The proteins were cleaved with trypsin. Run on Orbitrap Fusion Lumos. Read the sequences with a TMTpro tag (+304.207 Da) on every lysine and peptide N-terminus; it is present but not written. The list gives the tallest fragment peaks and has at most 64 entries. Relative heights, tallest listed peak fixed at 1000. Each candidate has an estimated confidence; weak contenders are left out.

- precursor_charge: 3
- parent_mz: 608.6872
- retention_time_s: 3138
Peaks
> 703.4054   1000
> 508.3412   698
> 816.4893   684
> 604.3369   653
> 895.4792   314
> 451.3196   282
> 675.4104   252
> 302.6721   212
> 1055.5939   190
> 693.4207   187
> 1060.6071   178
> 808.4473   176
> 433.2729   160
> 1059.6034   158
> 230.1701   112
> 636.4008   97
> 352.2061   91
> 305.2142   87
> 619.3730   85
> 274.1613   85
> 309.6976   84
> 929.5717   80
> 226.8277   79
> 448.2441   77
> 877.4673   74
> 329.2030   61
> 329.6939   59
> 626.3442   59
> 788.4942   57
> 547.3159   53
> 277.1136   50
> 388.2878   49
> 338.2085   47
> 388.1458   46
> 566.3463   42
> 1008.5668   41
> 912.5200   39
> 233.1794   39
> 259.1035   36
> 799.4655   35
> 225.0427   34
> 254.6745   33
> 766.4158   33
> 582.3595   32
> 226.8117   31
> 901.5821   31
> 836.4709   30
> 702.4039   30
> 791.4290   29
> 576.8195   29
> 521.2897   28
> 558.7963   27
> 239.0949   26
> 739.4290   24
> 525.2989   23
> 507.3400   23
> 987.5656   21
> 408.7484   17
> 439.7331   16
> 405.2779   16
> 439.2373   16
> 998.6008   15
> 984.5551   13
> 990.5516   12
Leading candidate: QNGVLISN[+0.9840]GQGK
Match confidence: 99%
Mods: deamidation on N8; Chemical formula: C66[13C]14H136N18[15N]4O25; Monoisotopic mass: 1823.0398 Da; Error: -0.0 ppm; Share of listed intensity explained: 72%; Bond coverage: 11 of 11; Observed mass: 1823.040 Da
Fragment annotation: y2++ (254.67), intact tag (305.21), internal SN[+0.9840]GQ (388.15), a1 (405.28), b1 (433.27), y6-H2O++ (439.24), y6-NH3++ (439.73), y6++ (448.24), y1 (451.32), y2 (508.34), b2 (547.32), b3 (604.34), y3-NH3 (619.37), y3 (636.40), y4-H2O (675.41), y4 (693.42), b4 (703.41), a5 (788.49), y5-NH3 (791.43), b5-NH3 (799.47), y5 (808.45), b5 (816.49), y6-H2O (877.47), y6 (895.48), a6 (901.58), b6 (929.57), y7-H2O (990.55), b7-H2O (998.60), y7 (1008.57)